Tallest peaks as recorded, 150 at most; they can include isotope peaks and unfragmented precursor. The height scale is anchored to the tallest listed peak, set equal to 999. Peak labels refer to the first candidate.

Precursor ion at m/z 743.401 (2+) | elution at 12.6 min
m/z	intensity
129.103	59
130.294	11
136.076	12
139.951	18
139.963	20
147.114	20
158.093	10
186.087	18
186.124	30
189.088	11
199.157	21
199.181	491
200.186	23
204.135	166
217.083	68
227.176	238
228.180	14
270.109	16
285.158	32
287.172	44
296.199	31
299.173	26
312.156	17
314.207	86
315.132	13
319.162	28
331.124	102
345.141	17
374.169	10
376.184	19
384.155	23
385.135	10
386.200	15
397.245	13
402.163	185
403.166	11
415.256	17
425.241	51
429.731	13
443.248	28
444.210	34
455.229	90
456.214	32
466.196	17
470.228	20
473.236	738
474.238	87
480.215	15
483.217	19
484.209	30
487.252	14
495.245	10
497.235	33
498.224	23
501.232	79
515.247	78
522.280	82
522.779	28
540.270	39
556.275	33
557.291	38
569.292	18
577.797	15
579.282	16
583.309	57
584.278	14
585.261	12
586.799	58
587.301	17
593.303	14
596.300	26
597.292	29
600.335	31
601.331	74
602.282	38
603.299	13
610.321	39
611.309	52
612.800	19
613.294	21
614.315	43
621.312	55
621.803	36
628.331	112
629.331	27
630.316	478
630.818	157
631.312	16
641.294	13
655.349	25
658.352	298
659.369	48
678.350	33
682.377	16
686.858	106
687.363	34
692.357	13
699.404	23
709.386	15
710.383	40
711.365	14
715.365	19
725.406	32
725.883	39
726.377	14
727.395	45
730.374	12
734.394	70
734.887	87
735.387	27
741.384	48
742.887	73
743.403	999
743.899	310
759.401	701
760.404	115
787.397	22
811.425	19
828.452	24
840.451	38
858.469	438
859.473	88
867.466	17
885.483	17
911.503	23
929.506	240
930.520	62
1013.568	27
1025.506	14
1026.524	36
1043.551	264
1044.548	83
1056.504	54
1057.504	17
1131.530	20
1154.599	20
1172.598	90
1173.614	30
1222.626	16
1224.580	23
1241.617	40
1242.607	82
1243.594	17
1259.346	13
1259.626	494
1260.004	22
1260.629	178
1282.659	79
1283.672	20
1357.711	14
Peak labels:
147.114: y1 +K
204.135: y2 +G
319.162: y3 +D
376.184: y4 +G
473.236: y5 +P
601.331: y6 +K
658.352: y7 +G
759.401: y8 +T
858.469: y9 +V
929.506: y10 +A
1043.551: y11 +N
522.280: y11^2
1172.598: y12 +E
586.799: y12^2
1259.626: y13 +S
630.316: y13^2
686.858: y14^2 +I
227.176: b2 +LI
314.207: b3 +S
443.248: b4 +E
557.291: b5 +N
628.331: b6 +A
727.395: b7 +V
828.452: b8 +T
1013.568: b10 +GK
1282.659: b13 +PGD
129.103: y1-18
186.124: y2-18
455.229: y5-18
456.214: y5-17
741.384: y8-18
840.451: y9-18
911.503: y10-18
1026.524: y11-17
577.797: y12-18^2
1241.617: y13-18
1242.607: y13-17
621.312: y13-18^2
621.803: y13-17^2
678.350: y14-17^2
296.199: b3-18
425.241: b4-18
540.270: b5-17
610.321: b6-18
611.309: b6-17
709.386: b7-18
811.425: b8-17
867.466: b9-18
199.181: a2
415.256: a4
600.335: a6
699.404: a7
734.394: precursor-18^2
734.887: precursor-17^2
743.403: precursor^2
158.093: internal-NA-28
186.087: internal-NA
189.088: internal-SE-28
217.083: internal-SE
270.109: internal-PGD
285.158: internal-NAV
287.172: internal-TGK
315.132: internal-ENA
331.124: internal-SEN
402.163: internal-SENA
444.210: internal-ISEN
200.186: a2+i
228.180: b2+i
403.166: internal-SENA+i
474.238: y5+i
522.779: y11^2+i
587.301: y12^2+i
629.331: b6+i
630.818: y13^2+i
687.363: y14^2+i
735.387: precursor-17^2+i
743.899: precursor^2+i
760.404: y8+i
859.473: y9+i
1044.548: y11+i
1260.629: y13+i
1283.672: b13+i
Call: LISENAVTGKPGDGK
Probability correct: 0.50
Not ruled out: IISENAVTGKPGDGK, probability 0.50
The sequence fits with Ile and with Leu.
Observed mass: 1484.787 Da

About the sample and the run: Organisms in this study: Nitratidesulfovibrio vulgaris str. Hildenborough and Methanococcus maripaludis S2. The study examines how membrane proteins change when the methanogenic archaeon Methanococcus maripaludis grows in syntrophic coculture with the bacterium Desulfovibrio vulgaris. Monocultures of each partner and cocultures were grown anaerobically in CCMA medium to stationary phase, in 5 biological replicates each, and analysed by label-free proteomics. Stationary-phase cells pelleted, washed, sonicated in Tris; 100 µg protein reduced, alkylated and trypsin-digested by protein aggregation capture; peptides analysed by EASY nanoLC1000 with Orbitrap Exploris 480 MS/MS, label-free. Conditions of this sample: treatment: monoculture; material: whole cells; medium: CCMA medium, anaerobic, 37 °C; time: stationary phase. Protein cleavage by trypsin. Mass spectrometer Orbitrap Exploris 480, fragmentation HCD.